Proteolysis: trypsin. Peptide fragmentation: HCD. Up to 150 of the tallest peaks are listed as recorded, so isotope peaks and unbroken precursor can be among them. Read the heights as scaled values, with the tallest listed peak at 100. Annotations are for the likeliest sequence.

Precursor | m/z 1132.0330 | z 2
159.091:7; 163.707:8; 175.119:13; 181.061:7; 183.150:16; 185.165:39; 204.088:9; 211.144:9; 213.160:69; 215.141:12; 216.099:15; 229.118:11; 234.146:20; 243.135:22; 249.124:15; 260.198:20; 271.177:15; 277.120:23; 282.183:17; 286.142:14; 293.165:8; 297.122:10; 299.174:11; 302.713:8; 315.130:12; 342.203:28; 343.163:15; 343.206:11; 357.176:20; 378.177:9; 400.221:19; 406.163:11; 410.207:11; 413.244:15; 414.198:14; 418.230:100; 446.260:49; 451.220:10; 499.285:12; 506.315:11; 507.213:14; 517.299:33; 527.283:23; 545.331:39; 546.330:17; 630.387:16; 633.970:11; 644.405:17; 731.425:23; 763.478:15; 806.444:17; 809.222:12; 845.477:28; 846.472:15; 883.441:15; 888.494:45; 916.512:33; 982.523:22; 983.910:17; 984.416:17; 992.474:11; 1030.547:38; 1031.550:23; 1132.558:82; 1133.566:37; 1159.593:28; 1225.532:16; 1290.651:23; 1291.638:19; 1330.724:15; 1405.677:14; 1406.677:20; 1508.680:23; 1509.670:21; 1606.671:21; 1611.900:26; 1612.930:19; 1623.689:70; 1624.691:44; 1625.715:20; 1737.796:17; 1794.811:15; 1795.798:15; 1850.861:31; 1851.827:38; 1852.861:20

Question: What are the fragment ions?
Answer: 260.198 -> y2 +LK, 446.260 -> y4 +DA, 545.331 -> y5 +V, 644.405 -> y6 +V, 731.425 -> y7 +S, 845.477 -> y8 +N, 916.512 -> y9 +A, 1030.547 -> y10 +N, 1159.593 -> y11 +E, 1290.651 -> y12 +M, 1405.677 -> y13 +D, 1508.680 -> y14 +C, 1623.689 -> y15 +D, 1850.861 -> y18 +GGL, 213.160 -> b2 +VL, 342.203 -> b3 +E, 413.244 -> b4 +A, 527.283 -> b6 +GG, 1606.671 -> y15-NH3, 185.165 -> a2, 286.142 -> int. GLD, 297.122 -> int. ENA-H2O, 299.174 -> int. AGGL, 315.130 -> int. ENA, 343.163 -> int. GGLD, 400.221 -> int. NSVV, 343.206 -> b3 iso1, 546.330 -> y5 iso1, 1031.550 -> y10 iso1, 1406.677 -> y13 iso1, 1624.691 -> y15 iso1

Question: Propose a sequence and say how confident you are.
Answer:
* VLEAGGLDCDMENANSVVDALK - secure, 99%